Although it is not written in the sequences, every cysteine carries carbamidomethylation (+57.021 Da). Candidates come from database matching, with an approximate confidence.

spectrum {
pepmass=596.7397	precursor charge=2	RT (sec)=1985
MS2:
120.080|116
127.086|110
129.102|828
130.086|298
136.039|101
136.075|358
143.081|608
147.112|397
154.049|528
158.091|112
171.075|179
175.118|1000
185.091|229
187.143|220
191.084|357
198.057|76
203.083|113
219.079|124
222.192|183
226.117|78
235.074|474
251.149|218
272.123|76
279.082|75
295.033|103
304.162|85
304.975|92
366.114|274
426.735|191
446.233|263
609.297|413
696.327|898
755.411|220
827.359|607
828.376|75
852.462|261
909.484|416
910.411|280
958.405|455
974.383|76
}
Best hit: SM(+15.99)MMSYAAER (0.98)
Elemental formula: C47H77N13O17S3; Theoretical neutral mass: 1191.4723 Da; Precursor mass error: -6.2 ppm; Matched intensity: 55%; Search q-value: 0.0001; Protein match: Protein SON (Son, Q9QX47); Measured neutral mass: 1191.465 Da; Residues whose order the peaks leave open: S1-M2
Labelled peaks:
136.075  imm(Y)
143.081  internal AA
158.091  y1-NH3
171.075  b2-CH4SO
175.118  y1
191.084  internal MS-CO
219.079  internal MS
235.074  b2
272.123  internal AAE
279.082  internal M(+15.99)M
304.162  y2
366.114  b3
446.233  y4
609.297  y5
696.327  y6
827.359  y7
958.405  y8

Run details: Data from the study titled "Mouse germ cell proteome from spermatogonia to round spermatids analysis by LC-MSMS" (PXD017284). Biological source: Mus musculus. Recorded for this sample: material: male germ cells; fraction: fraction 2. Digestion enzyme: trypsin. Acquisition: HCD on Q Exactive HF.